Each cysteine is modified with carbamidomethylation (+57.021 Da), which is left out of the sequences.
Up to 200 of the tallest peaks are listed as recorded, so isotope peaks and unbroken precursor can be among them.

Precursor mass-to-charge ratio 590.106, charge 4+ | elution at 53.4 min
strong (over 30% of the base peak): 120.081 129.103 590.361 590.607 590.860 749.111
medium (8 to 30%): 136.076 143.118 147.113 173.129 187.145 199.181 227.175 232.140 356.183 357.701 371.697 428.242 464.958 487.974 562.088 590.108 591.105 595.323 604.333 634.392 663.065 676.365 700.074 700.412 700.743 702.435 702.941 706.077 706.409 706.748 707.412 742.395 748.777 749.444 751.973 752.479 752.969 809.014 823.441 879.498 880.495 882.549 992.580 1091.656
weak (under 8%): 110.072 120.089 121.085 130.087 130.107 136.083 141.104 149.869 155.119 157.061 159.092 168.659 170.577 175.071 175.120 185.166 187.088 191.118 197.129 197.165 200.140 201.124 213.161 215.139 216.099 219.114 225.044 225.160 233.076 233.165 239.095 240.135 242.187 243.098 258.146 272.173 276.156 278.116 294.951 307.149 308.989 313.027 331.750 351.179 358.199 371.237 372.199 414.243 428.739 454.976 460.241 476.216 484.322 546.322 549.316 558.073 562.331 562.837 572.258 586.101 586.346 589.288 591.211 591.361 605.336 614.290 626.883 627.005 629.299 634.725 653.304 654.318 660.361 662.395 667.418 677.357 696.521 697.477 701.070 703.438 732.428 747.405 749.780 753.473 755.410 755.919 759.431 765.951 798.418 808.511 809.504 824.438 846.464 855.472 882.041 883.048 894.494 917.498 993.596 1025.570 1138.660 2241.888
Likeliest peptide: LKESHFIVALKVLFKSQIEK
Confidence in the match: 99%
Next best: -
Mods: none
Molecular formula: C112H185N27O28
Intensity explained: 39%
Cleavages seen: 16 of 19
Observed mass: 2356.395 Da
Residues whose order the peaks leave open: S4-H5, S16-I18
Peak annotations: y1 (147.113) | y2 (276.156) | y5 (604.333) | y6 (732.428) | y7 (879.498) | y8 (992.580) | y9 (1091.656) | y9 2+ (546.322) | y12 2+ (702.435) | y13 2+ (751.973) | y14 2+ (808.511) | y15 2+ (882.041) | y17 3+ (663.065) | y18 3+ (706.077) | y19 3+ (748.777) | b2 (242.187) | b3 (371.237) | b5 (595.323) | b6 (742.395) | b6 2+ (371.697) | b7 (855.472) | b7 2+ (428.242) | b9 (1025.570) | b10 (1138.660) | y1-H2O (129.103) | y1-NH3 (130.087) | y2-H2O (258.146) | b2-NH3 (225.160) | prec 4+ (590.108) | imm(H) (110.072) | imm(F) (120.081) | imm(F) isotope (121.085) | y1-H2O isotope (130.107) | b6 2+ isotope (372.199) | y5 isotope (605.336) | y12 2+ isotope (702.941) | y12 2+ 2nd isotope (703.438) | y18 3+ isotope (706.409) | y18 3+ 2nd isotope (706.748) | y13 2+ isotope (752.479) | y15 2+ isotope (882.549) | y15 2+ 2nd isotope (883.048)

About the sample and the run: Sample species: Homo sapiens. Proteins were cut into peptides with trypsin. Fragmentation technique: HCD.